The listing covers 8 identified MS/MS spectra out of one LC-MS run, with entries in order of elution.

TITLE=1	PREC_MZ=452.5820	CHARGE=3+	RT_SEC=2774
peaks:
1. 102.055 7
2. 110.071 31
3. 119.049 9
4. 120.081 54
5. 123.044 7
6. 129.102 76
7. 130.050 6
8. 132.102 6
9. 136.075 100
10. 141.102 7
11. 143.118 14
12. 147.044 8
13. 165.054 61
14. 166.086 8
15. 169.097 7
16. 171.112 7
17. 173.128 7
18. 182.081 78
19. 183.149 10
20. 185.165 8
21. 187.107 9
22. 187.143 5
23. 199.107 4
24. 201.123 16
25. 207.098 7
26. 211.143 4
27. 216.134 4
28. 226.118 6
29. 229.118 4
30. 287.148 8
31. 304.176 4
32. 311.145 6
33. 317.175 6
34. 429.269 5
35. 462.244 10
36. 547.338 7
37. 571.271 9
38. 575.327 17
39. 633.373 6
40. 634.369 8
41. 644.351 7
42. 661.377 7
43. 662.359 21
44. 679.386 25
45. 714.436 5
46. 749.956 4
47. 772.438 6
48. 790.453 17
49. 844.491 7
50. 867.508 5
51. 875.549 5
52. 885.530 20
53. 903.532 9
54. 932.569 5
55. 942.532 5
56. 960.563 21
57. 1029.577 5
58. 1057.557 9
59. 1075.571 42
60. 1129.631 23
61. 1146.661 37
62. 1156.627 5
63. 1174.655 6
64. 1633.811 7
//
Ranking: {"FRASLSKLGDVY": "99%"}
Peaks accounted for: 182.081 = y1, 304.176 = b2, 462.244 = b4, 575.327 = b5, 662.359 = b6, 790.453 = b7, 903.532 = b8, 960.563 = b9, 1174.655 = b11, 287.148 = b2-NH3, 644.351 = b6-H2O, 772.438 = b7-H2O, 885.530 = b8-H2O, 634.369 = a6, 875.549 = a8, 932.569 = a9, 1146.661 = a11, 143.118 = int LG-CO, 171.112 = int LG, 173.128 = int SL-CO, 201.123 = int SL, 216.134 = int SK, 120.081 = imm F, 136.075 = imm Y

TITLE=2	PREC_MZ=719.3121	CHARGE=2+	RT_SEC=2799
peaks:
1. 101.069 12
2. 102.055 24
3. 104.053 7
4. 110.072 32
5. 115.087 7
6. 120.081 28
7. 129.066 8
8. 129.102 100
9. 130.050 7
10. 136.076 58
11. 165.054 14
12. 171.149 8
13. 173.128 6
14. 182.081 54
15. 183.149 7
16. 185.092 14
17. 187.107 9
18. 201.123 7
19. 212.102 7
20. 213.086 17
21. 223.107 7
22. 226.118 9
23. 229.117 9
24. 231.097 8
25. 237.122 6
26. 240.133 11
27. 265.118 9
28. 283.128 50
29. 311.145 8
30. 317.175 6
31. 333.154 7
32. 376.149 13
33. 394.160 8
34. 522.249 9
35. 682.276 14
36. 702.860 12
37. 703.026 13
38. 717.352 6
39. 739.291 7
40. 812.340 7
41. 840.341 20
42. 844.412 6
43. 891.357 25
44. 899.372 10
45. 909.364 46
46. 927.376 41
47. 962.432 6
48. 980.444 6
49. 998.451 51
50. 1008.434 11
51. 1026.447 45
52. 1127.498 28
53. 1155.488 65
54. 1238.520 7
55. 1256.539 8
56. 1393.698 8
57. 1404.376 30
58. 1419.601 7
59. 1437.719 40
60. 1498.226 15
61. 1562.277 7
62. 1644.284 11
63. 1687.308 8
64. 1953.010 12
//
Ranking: {"RMSFC[Carbamidomethyl]GTSVETY": "99%"}
Peaks accounted for: 182.081 = y1, 283.128 = y2, 522.249 = b4, 682.276 = b5, 739.291 = b6, 840.341 = b7, 927.376 = b8, 1026.447 = b9, 1155.488 = b10, 1256.539 = b11, 265.118 = y2-H2O, 394.160 = y3-H2O, 909.364 = b8-H2O, 1008.434 = b9-H2O, 1238.520 = b11-H2O, 998.451 = a9, 1127.498 = a10, 187.107 = int SV, 201.123 = int VE-CO, 213.086 = int ET-H2O, 229.117 = int VE, 231.097 = int ET, 102.055 = imm E, 104.053 = imm M, 120.081 = imm F, 136.076 = imm Y

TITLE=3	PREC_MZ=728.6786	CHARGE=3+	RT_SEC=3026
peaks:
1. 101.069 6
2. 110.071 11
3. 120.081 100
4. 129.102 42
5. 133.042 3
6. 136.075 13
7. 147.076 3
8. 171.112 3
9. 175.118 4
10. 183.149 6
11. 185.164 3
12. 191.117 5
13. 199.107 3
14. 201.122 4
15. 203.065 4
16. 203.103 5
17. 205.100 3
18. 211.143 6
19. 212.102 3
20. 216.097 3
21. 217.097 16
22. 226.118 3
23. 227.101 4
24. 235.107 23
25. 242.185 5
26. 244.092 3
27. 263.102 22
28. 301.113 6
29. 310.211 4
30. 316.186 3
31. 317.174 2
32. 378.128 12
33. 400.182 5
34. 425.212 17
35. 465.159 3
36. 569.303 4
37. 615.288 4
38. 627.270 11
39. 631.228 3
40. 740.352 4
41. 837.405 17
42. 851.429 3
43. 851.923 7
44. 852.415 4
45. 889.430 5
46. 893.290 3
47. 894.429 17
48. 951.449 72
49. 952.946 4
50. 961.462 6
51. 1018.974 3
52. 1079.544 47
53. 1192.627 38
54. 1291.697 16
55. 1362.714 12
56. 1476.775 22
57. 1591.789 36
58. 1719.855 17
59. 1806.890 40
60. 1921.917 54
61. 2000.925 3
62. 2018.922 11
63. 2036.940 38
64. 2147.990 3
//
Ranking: {"FDDSQDNAVLKGGPLSDSYR": "99%"}
Peaks accounted for: 175.118 = y1, 425.212 = y3, 627.270 = y5, 740.352 = y6, 837.405 = y7, 894.429 = y8, 951.449 = y9, 1079.544 = y10, 1192.627 = y11, 1291.697 = y12, 1476.775 = y14, 1591.789 = y15, 1719.855 = y16, 1806.890 = y17, 1921.917 = y18, 961.462 = y18++, 2036.940 = y19, 1018.974 = y19++, 263.102 = b2, 378.128 = b3, 465.159 = b4, 851.429 = y16-H2O++, 851.923 = y16-NH3++, 952.946 = y18-NH3++, 2018.922 = y19-H2O, 235.107 = a2, 171.112 = int AV, 183.149 = int PL-CO, 201.122 = int LS, 203.065 = int DS, 211.143 = int PL, 212.102 = int GGP, 216.097 = int SQ, 242.185 = int LK, 244.092 = int QD, 301.113 = int DNA, 400.182 = int DNAV, 120.081 = imm F, 136.075 = imm Y

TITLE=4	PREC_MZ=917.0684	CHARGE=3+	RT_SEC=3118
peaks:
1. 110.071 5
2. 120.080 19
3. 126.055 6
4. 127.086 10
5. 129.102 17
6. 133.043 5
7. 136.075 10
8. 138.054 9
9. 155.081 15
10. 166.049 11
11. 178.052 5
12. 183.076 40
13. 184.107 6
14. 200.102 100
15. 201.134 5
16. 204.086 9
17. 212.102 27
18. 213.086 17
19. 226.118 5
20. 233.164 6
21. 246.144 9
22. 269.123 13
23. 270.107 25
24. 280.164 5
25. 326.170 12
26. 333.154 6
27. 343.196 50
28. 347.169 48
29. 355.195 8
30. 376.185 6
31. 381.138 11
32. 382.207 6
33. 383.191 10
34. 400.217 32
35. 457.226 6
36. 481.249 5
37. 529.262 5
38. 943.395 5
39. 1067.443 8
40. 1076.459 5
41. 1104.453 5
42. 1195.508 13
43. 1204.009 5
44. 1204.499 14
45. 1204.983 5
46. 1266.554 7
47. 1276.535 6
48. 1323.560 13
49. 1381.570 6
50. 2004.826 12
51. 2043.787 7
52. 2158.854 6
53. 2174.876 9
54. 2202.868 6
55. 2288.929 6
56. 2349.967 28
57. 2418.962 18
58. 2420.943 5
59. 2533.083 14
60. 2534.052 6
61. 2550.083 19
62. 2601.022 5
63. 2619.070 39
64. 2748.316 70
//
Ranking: {"AQFLDTC[Carbamidomethyl]C[Carbamidomethyl]KAADKDTC[Carbamidomethyl]FSTEGPNL": "90%"}
Peaks accounted for: 246.144 = y2, 343.196 = y3, 400.217 = y4, 529.262 = y5, 2550.083 = y22, 200.102 = b2, 347.169 = b3, 1195.508 = b10, 1266.554 = b11, 1381.570 = b12, 943.395 = b16++, 2349.967 = b20, 326.170 = y3-NH3, 382.207 = y4-H2O, 383.191 = y4-NH3, 183.076 = b2-NH3, 127.086 = int GP-CO, 155.081 = int GP, 184.107 = int PN-CO, 212.102 = int PN, 269.123 = int GPN, 376.185 = int FLD, 120.080 = imm F, 133.043 = imm C(cam)

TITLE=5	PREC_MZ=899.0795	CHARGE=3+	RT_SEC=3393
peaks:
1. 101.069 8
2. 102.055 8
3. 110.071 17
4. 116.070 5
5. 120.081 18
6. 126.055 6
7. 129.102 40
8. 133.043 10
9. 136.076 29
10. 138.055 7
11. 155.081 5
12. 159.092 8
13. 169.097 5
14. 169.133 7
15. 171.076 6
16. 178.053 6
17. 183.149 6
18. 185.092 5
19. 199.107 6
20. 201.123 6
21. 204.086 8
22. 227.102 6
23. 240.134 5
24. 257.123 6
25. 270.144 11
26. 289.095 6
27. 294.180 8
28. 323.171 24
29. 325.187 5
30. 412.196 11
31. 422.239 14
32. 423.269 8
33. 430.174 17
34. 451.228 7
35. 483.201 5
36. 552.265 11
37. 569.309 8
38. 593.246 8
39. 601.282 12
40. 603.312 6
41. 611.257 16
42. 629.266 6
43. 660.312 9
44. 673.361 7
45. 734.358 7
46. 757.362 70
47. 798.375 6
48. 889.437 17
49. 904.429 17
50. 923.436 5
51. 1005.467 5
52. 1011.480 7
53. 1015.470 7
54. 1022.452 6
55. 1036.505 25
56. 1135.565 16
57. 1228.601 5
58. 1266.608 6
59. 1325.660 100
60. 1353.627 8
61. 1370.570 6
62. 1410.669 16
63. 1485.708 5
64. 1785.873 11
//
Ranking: {"QC[Carbamidomethyl]PPQPWQSTC[Carbamidomethyl]PPVQFPPC[Carbamidomethyl]QQK": "90%"}
Peaks accounted for: 660.312 = y5, 757.362 = y6, 904.429 = y7, 1228.601 = y10, 1325.660 = y11, 1485.708 = y12, 289.095 = b2, 483.201 = b4, 611.257 = b5, 1022.452 = b8, 1370.570 = b11, 129.102 = y1-H2O, 1015.470 = y8-NH3, 593.246 = b5-H2O, 294.180 = int PPV, 323.171 = int PPQ, 325.187 = int PVQ, 412.196 = int QPW, 422.239 = int PPVQ, 569.309 = int PPVQF, 734.358 = int PPQPWQ, 120.081 = imm F, 133.043 = imm C(cam), 159.092 = imm W

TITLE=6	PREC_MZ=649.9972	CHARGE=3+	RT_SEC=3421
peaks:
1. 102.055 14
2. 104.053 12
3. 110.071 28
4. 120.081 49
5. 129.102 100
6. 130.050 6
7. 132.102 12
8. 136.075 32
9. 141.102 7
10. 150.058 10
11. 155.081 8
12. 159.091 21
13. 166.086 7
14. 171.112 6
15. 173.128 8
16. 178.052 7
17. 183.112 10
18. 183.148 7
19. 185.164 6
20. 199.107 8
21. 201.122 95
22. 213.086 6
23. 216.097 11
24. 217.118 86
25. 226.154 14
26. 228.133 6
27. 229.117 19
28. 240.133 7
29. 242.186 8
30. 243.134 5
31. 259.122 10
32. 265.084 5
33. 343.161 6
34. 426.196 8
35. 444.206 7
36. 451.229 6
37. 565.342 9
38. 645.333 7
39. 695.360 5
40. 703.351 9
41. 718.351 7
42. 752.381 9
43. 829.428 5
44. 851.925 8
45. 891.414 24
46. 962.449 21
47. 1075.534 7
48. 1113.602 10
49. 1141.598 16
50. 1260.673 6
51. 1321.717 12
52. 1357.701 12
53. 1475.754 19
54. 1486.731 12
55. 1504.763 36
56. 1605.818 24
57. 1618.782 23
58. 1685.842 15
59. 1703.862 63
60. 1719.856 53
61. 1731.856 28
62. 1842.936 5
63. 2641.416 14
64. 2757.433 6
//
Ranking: {"DLNTFGPKIAGMC[Carbamidomethyl]RGIPT": "99%"}
Peaks accounted for: 217.118 = y2, 703.351 = y6, 891.414 = y8, 962.449 = y9, 1075.534 = y10, 1357.701 = y13, 1504.763 = y14, 1605.818 = y15, 1719.856 = y16, 229.117 = b2, 343.161 = b3, 444.206 = b4, 1618.782 = b15, 1731.856 = b16, 102.055 = y1-H2O, 199.107 = y2-H2O, 851.925 = y16-NH3++, 426.196 = b4-H2O, 201.122 = a2, 1703.862 = a16, 155.081 = int GP, 171.112 = int GI, 216.097 = int NT, 226.154 = int PK, 228.133 = int LN, 242.186 = int KI, 104.053 = imm M, 120.081 = imm F

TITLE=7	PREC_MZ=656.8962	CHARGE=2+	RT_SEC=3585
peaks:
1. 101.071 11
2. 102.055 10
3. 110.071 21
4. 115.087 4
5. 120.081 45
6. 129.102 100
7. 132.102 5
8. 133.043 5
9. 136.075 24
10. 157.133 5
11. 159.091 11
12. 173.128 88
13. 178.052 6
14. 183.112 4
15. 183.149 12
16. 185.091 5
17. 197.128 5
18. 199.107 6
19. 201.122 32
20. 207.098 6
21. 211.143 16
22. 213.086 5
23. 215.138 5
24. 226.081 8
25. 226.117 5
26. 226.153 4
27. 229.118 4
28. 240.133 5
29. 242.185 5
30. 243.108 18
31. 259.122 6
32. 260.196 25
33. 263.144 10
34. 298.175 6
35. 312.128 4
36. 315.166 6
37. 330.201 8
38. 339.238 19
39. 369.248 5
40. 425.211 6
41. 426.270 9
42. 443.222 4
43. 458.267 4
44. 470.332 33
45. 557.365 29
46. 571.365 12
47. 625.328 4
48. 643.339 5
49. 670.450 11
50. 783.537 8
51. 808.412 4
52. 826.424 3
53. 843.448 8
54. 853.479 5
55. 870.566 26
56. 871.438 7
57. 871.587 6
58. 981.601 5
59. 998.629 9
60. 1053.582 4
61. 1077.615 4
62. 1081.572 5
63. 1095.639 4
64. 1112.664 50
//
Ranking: {"TVNQSLLSPLKL": "99%"}
Peaks accounted for: 132.102 = y1, 260.196 = y2, 470.332 = y4, 557.365 = y5, 670.450 = y6, 783.537 = y7, 870.566 = y8, 998.629 = y9, 1112.664 = y10, 201.122 = b2, 315.166 = b3, 443.222 = b4, 643.339 = b6, 843.448 = b8, 1053.582 = b10, 242.185 = y2-H2O, 981.601 = y9-NH3, 1095.639 = y10-NH3, 183.112 = b2-H2O, 425.211 = b4-H2O, 625.328 = b6-H2O, 826.424 = b8-NH3, 173.128 = a2, 183.149 = int PL-CO, 185.091 = int SP, 211.143 = int PL, 243.108 = int NQ, 298.175 = int LSP, 339.238 = int PLK, 426.270 = int SPLK, 101.071 = imm Q

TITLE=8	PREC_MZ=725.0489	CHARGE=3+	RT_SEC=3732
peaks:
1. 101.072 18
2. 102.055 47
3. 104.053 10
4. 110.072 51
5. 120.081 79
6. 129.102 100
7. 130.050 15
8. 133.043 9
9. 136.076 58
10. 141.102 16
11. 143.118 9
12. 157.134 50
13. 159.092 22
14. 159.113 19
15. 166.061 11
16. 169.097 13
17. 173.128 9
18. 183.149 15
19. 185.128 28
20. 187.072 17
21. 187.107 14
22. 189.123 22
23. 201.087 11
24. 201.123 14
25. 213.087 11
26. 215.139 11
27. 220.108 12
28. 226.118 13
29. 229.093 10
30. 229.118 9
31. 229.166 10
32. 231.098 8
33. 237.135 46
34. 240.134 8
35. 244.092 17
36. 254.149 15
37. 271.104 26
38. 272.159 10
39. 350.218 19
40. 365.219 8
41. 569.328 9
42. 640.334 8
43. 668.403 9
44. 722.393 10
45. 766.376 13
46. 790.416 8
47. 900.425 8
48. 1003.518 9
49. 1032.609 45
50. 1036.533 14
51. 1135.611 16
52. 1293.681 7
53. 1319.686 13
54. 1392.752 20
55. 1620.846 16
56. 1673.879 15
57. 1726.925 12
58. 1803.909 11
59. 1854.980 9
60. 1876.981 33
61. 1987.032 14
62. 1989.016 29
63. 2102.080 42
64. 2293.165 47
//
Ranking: {"ALSVETEYTFPLTEKVKAF": "90%"}
Peaks accounted for: 365.219 = y3, 1032.609 = y9, 722.393 = y12++, 1673.879 = y14, 1989.016 = y17, 2102.080 = y18, 185.128 = b2, 272.159 = b3, 254.149 = b3-H2O, 157.134 = a2, 569.328 = int PLTEK, 102.055 = imm E, 120.081 = imm F, 136.076 = imm Y

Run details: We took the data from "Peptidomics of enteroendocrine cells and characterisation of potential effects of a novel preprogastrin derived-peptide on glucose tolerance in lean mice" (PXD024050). The sample under study is from Mus musculus. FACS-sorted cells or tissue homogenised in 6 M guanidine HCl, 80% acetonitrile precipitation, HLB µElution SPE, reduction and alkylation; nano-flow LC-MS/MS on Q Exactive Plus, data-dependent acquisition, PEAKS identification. Digestion: none; peptides measured without protease treatment.